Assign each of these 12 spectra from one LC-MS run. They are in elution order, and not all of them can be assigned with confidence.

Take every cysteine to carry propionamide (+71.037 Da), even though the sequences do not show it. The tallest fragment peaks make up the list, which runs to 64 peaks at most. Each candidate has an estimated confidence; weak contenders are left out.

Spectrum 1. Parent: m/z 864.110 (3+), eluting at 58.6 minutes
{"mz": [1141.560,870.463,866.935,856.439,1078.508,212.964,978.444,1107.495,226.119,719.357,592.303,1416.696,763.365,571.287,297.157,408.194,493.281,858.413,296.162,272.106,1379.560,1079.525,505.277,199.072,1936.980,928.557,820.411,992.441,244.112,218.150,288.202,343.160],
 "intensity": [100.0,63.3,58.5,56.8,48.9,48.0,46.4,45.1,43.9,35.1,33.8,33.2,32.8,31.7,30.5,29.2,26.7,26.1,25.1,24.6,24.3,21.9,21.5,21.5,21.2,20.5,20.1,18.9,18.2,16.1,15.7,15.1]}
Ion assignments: y2 at 288.20, y8 at 870.46, y10 at 1141.56, y10²⁺ at 571.29, y13²⁺ at 719.36, y16²⁺ at 866.94, b9 at 856.44, y16-NH3²⁺ at 858.41, internal PPT at 296.16, internal PQA at 297.16, internal PPTPQA at 592.30
Top hit: TPTSASTPIPPTPQAPCPAVDAEIR selected as M+2
Est. probability: 60%
Close rivals: something unlisted (confidence 40%)

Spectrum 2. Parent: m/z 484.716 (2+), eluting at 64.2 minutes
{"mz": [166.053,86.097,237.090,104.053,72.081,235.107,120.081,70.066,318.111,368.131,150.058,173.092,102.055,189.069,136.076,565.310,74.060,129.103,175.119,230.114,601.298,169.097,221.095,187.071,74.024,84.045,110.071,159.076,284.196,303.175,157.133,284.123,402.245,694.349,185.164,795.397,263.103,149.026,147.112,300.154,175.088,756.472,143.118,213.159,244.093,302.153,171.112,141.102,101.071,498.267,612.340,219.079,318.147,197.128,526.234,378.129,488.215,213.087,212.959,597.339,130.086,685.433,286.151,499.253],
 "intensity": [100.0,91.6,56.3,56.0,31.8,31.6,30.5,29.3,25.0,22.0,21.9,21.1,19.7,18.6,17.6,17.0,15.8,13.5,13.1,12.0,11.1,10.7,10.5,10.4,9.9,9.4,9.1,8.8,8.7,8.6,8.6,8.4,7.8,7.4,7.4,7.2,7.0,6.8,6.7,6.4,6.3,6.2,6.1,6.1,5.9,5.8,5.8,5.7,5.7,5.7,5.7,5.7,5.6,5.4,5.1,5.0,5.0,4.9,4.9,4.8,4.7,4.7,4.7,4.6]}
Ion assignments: y1 at 166.05, y2 at 237.09, y3 at 368.13, b2 at 189.07, b3 at 318.11, b5 at 488.22, b6 at 601.30, y2-CH4SO at 173.09, y2-H2O at 219.08, internal LG-CO at 143.12, internal GE-CO at 159.08, internal LG at 171.11, internal GE at 187.07, internal LGL at 284.20, internal GEL at 300.15, internal GLM at 302.15, Imm-E-H2O at 84.05, Imm-L/I at 86.10, Imm-E at 102.06, Imm-M at 104.05
Top hit: MGELGLMAM(ox)
Est. probability: 98%
PTMs: oxidation on M9; Matched intensity: 52%; Order not fixed by the main ion series: M1-G2, L4-G5

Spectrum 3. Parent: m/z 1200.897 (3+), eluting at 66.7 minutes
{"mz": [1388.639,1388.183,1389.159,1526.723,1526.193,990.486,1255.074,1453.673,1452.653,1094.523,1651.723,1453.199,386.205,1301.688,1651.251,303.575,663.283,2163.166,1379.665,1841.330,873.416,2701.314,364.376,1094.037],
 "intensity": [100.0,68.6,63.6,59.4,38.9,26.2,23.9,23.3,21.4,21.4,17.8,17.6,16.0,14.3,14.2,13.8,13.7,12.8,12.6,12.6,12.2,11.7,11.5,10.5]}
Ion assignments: y9 at 990.49, y27²⁺ at 1452.65, y28²⁺ at 1526.19, y30²⁺ at 1651.25, b4 at 386.21, y13-H2O at 1388.64, y26-NH3²⁺ at 1379.67
Top hit: ALNSYFEPAVEESASESRPESLSEPGSCVDLTK selected as M+1
Est. probability: 30%
Close rivals: something unlisted (confidence 70%)

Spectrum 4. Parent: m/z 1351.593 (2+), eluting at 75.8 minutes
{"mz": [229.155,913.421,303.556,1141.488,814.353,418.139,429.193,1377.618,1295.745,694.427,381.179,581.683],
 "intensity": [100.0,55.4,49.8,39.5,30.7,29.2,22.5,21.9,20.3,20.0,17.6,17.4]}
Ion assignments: y2 at 229.16, b7 at 814.35, b8 at 913.42, internal NCE at 418.14
Top hit: M(ox)SQSLNHVPMPSDWNQWNCEPL selected as M+2
Est. probability: 55%
Close rivals: something unlisted (confidence 45%)

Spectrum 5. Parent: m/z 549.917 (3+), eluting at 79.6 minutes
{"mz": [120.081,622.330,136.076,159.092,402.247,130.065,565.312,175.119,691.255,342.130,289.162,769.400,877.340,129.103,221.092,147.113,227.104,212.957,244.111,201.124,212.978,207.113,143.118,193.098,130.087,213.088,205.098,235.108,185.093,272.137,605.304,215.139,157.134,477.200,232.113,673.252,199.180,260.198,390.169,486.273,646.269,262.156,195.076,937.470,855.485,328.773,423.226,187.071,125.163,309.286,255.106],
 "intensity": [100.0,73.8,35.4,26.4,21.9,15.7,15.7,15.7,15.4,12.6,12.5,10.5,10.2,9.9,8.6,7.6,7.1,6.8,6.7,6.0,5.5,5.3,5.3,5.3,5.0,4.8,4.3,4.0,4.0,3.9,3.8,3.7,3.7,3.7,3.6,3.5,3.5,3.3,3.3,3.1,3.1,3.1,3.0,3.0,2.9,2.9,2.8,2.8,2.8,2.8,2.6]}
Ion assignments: y1 at 175.12, y2 at 289.16, y3 at 402.25, y4 at 565.31, y5 at 622.33, y6 at 769.40, b2 at 213.09, b3 at 342.13, b6 at 691.26, b7 at 877.34, y2-NH3 at 272.14, y5-NH3 at 605.30, b2-H2O at 195.08, b6-H2O at 673.25, a2 at 185.09, internal GE at 187.07, internal YG-CO at 193.10, internal FG at 205.10, internal YG at 221.09, internal PE at 227.10, internal PEY at 390.17, Imm-F at 120.08, Imm-Y at 136.08, Imm-W at 159.09
Top hit: DPEYGEWFGYLNR selected as M+2
Est. probability: 99%
PTMs: none; Matched intensity: 76%; Order not fixed by the main ion series: D1-P2, Y4-E6

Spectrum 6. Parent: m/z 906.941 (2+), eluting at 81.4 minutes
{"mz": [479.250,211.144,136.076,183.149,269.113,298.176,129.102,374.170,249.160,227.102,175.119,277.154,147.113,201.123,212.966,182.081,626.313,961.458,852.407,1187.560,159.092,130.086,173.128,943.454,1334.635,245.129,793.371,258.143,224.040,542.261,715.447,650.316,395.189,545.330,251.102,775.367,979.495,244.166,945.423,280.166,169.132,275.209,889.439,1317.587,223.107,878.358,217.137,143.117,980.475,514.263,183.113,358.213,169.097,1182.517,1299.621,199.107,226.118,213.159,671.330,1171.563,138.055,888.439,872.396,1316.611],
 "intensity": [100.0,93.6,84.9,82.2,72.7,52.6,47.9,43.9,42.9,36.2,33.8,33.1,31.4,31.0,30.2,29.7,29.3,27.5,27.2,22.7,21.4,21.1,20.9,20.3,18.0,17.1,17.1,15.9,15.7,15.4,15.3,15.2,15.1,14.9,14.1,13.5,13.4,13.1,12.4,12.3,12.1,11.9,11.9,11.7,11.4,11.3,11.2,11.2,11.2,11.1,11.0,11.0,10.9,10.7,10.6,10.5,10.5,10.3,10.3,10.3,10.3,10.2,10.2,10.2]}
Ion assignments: y1 at 182.08, y2 at 269.11, y4 at 479.25, y5 at 626.31, y7 at 852.41, b2 at 277.15, b7 at 793.37, b9 at 961.46, b11 at 1187.56, b12 at 1334.64, y2-H2O at 251.10, b7-H2O at 775.37, b9-H2O at 943.45, b12-H2O at 1316.61, b12-NH3 at 1317.59, a2 at 249.16, internal PLS-H2O at 280.17, internal PLS at 298.18, internal FPL at 358.21, internal PEF at 374.17, internal PAPE at 395.19, internal PAPEF at 542.26, Imm-Y at 136.08
Top hit: YILSDNSPAPEFPLSY
Est. probability: 90%
PTMs: none; Matched intensity: 47%; Order not fixed by the main ion series: Y1-I2, L3-S7, P8-A9, P10-E11, P13-L14

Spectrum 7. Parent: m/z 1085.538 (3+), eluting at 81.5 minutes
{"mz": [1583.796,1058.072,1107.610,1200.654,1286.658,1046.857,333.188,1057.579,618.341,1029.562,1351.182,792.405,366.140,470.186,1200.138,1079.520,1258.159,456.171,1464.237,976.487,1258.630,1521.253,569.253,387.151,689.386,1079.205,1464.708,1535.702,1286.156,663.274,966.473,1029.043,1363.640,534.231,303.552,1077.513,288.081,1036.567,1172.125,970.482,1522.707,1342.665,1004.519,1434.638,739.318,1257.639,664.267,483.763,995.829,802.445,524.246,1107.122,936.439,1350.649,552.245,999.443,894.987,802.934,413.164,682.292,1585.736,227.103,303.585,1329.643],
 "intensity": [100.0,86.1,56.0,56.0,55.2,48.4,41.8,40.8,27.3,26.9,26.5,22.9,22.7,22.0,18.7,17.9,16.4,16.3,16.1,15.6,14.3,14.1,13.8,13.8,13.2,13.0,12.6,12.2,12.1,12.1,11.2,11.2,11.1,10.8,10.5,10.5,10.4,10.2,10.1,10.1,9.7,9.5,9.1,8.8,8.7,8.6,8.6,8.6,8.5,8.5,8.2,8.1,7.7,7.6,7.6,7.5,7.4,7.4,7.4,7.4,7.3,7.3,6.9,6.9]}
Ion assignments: y3 at 333.19, y9²⁺ at 483.76, y14²⁺ at 802.45, y19²⁺ at 1029.04, y20²⁺ at 1057.58, y21²⁺ at 1107.12, y23²⁺ at 1200.14, y24²⁺ at 1257.64, y25²⁺ at 1286.16, b7 at 552.25, b7-H2O at 534.23, b8-H2O at 663.27, a7 at 524.25, y25²⁺+i at 1286.66
Top hit: GGPGGPEEGDGEVGPATALTFLYLPRPPADSAR selected as M+3
Est. probability: 90%
PTMs: none; Matched intensity: 22%; Order not fixed by the main ion series: G1-E7, G11-E12, P15-L19, T20-L24, P25-D30, S31-R33

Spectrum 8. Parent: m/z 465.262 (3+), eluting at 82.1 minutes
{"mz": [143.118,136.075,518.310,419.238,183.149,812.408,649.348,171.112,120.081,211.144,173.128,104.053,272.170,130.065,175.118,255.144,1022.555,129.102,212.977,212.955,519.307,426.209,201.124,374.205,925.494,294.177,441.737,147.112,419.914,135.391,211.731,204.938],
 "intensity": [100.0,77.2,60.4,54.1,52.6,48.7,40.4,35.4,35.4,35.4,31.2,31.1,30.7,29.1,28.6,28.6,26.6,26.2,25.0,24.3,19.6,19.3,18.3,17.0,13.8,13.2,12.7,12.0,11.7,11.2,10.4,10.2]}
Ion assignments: y1 at 175.12, y2 at 272.17, y3 at 419.24, y4 at 518.31, y5 at 649.35, y6 at 812.41, y7 at 925.49, y8 at 1022.56, b2 at 171.11, y2-NH3 at 255.14, a2 at 143.12, internal LS-CO at 173.13, internal IP-CO at 183.15, internal LS at 201.12, internal IP at 211.14, internal PIY at 374.21, Imm-M at 104.05, Imm-F at 120.08, Imm-Y at 136.08
Top hit: GLSIPIYMVFPR selected as M+1
Est. probability: 99%
PTMs: none; Matched intensity: 77%; Order not fixed by the main ion series: G1-L2, S3-I4

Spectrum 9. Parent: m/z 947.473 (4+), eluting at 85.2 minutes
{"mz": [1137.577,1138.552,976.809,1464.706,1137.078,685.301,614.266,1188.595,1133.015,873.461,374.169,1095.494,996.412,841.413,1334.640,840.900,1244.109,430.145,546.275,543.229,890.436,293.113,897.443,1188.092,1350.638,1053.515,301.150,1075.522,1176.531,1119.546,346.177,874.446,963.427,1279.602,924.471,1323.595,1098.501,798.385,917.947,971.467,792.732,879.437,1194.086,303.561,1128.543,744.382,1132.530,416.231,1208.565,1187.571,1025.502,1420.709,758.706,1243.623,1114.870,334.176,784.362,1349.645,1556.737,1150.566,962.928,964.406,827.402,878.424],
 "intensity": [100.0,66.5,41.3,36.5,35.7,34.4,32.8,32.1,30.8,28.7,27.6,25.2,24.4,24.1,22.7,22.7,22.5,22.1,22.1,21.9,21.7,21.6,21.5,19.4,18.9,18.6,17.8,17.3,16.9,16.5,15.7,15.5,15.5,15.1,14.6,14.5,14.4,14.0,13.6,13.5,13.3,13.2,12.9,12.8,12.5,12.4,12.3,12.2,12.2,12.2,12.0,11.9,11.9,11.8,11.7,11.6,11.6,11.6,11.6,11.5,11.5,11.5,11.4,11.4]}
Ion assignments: y4 at 546.28, y7 at 873.46, y17²⁺ at 1025.50, y19²⁺ at 1150.57, y20²⁺ at 1194.09, y21²⁺ at 1243.62, y25²⁺ at 1464.71, y25³⁺ at 976.81, b7 at 744.38, b26³⁺ at 971.47, y23-H2O²⁺ at 1349.65
Top hit: ISGWTQALPDMVVSHLFGKEEMQNNVEVVHAYR selected as M+2
Est. probability: 90%
PTMs: none; Matched intensity: 16%; Order not fixed by the main ion series: I1-A7, P9-V12, H15-L16, F17-V26, E27-V29, H30-R33

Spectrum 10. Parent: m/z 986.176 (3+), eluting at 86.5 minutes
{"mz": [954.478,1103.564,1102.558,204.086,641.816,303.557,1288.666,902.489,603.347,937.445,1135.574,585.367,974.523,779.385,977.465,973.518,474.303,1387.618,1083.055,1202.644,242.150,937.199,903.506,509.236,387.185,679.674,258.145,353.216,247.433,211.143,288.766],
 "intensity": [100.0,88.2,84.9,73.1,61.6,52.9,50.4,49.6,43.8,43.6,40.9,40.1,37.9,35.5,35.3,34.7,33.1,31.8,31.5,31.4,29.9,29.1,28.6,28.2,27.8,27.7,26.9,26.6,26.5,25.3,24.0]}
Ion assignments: y4 at 474.30, y5 at 603.35, y8 at 902.49, y9 at 973.52, y10 at 1102.56, y12 at 1288.67, b13²⁺ at 641.82, internal ASV at 258.15, internal EASV at 387.19, y9+i at 974.52, y10+i at 1103.56
Top hit: TLSHISEASVDAALAEASVEAADLESLVR selected as M+2
Est. probability: 90%
PTMs: none; Matched intensity: 41%; Order not fixed by the main ion series: T1-A13, L14-A17, S18-V19, A22-L24, S26-R29

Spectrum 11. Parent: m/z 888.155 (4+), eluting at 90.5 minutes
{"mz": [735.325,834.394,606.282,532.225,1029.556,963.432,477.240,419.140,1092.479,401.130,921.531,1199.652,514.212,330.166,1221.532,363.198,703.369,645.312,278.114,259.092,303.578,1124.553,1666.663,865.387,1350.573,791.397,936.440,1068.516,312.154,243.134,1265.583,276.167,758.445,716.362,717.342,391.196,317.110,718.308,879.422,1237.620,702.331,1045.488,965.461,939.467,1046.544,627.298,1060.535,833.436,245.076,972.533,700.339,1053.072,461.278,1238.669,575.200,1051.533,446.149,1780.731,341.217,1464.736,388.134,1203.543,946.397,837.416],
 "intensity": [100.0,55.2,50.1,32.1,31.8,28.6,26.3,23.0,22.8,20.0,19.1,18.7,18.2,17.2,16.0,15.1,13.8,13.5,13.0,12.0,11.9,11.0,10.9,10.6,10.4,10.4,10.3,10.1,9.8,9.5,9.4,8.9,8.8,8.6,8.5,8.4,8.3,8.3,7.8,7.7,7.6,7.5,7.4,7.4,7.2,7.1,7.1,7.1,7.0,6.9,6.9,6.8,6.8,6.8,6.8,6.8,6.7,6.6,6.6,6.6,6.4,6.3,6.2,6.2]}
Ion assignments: y2 at 276.17, y3 at 363.20, y4 at 477.24, y5 at 606.28, y6 at 735.33, y7 at 834.39, y8 at 963.43, y9 at 1092.48, y10 at 1221.53, y11 at 1350.57, y14 at 1666.66, b4 at 419.14, b5 at 532.23, b6 at 645.31, b7 at 702.33, b8 at 865.39, b9 at 936.44, b12 at 1265.58, y6-NH3 at 718.31, y8-NH3 at 946.40, b4-H2O at 401.13, b5-H2O at 514.21, b6-H2O at 627.30, internal EI at 243.13, internal DE at 245.08, internal EE at 259.09, internal SEI-H2O at 312.15, internal SND at 317.11, internal SEI at 330.17, internal EEE at 388.13, internal SNDE at 446.15
Top hit: SDSEIIGYALDTLYN(deam)IISNDEEEEVEENSTR selected as M+1
Est. probability: 40%
Close rivals: SDSEIIGYALDTLYNIISNDEEEEVEENSTR selected as M+2 (confidence 35%); SDSEIIGYALDTLYNIISN(deam)DEEEEVEENSTR selected as M+1 (confidence 15%)
The 1 Da shift has two readings: isotope or deamidation.

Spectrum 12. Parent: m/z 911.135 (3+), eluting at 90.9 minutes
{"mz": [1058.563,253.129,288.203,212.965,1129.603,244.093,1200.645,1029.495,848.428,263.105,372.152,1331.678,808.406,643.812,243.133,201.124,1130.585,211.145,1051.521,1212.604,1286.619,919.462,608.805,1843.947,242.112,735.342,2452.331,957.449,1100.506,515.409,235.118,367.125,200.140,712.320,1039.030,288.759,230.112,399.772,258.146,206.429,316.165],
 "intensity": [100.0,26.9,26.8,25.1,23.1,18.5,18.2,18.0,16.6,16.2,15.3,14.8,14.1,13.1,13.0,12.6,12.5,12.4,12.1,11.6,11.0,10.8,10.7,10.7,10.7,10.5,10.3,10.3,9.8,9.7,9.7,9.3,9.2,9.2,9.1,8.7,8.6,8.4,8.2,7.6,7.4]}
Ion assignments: y2 at 288.20, y6 at 735.34, y7 at 848.43, y9 at 1058.56, y10 at 1129.60, y11 at 1200.65, y12 at 1331.68, b2 at 244.09, b3 at 372.15, b9 at 1029.50, b11 at 1286.62, internal PL at 211.15, internal TQ at 230.11
Top hit: DQQITQMALWAIMAAPLLMSNDLR selected as M+1
Est. probability: 90%
PTMs: none; Matched intensity: 47%; Order not fixed by the main ion series: D1-Q2, I4-L9, W10-A11, P16-L17, M19-D22, L23-R24

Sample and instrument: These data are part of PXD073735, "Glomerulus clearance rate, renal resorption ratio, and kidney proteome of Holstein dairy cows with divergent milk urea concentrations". Origin (species): Bos taurus. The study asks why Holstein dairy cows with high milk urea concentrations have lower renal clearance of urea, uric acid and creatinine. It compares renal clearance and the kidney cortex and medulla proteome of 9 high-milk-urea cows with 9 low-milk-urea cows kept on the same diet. Experimental condition: strain: German Holstein; material: kidney cortex and medulla; medium: total mixed ration, 15% crude protein. The protease used was trypsin. The instrument in this experiment was Q Exactive HF.